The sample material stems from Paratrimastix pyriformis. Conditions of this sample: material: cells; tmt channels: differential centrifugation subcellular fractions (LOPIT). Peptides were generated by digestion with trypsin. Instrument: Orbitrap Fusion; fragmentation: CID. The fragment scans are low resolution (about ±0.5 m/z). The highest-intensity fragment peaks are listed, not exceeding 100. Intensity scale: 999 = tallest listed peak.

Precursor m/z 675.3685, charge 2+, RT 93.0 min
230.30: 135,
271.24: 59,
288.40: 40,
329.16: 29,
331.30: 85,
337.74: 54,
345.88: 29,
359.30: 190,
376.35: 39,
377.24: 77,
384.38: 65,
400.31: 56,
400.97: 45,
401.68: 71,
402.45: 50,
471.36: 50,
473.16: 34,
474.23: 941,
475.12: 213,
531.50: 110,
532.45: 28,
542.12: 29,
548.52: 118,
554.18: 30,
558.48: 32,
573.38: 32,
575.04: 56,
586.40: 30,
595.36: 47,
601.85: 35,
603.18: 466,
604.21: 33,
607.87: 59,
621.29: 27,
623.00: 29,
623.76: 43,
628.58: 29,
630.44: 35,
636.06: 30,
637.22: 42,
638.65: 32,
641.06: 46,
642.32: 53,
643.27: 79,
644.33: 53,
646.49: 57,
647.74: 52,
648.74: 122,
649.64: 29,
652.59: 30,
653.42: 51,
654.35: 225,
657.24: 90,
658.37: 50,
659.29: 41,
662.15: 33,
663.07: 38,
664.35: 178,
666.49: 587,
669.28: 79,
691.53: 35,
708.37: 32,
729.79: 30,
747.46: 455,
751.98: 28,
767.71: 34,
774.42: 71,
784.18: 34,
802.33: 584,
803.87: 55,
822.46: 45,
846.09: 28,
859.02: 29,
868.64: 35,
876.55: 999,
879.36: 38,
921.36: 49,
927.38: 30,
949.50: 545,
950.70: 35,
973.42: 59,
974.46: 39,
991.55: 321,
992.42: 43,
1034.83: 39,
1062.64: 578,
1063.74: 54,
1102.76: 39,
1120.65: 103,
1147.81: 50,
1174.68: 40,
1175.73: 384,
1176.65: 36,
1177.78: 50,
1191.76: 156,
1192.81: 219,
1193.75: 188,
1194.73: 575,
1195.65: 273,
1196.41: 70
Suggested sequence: [+229.1629]-EDEAQFLIR
Posterior probability: 99%
PTMs: a TMT 6/10/11-plex tag on the N-terminus
Intensity explained: 57%
Bond coverage: 7 of 8
Source protein: DNA ligase (PAPYR_788, A0ABQ8UXC2)
Location: 1000-1008
Protein's organism: Paratrimastix pyriformis
Neutral mass: 1348.722 Da
Assignments: 876.55 -> y(7), 474.23 -> b(2), 666.49 -> precursor-H2O++, 802.33 -> b(5), 1062.64 -> b(7), 949.50 -> b(6), 603.18 -> b(3), 747.46 -> y(6), 1175.73 -> b(8), 991.55 -> y(8), 475.12 -> b(2) 13C, 359.30 -> b(1), 548.52 -> y(4), 531.50 -> y(4)-NH3, 331.30 -> a(1), 271.24 -> y(2)-NH3, 1063.74 -> b(7) 13C, 992.42 -> y(8) 13C, 288.40 -> y(2), 1176.65 -> b(8) 13C, 950.70 -> b(6) 13C, 604.21 -> b(3) 13C, 532.45 -> y(4)-NH3 13C